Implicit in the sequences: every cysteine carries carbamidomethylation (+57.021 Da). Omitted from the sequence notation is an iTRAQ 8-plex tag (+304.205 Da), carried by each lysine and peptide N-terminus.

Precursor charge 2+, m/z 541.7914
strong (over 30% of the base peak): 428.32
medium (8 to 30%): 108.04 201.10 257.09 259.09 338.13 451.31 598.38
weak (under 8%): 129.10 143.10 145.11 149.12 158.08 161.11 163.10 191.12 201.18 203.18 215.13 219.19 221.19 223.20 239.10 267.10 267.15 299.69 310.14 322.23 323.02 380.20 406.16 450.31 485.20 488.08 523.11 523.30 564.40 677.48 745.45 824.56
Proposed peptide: unassigned
Observed mass: 1081.568 Da

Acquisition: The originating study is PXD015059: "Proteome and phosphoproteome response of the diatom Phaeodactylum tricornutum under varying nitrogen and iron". The sample was prepared from Phaeodactylum tricornutum. Sample details: material: cells; fraction: fraction 4. Spectrometer: LTQ Orbitrap Velos.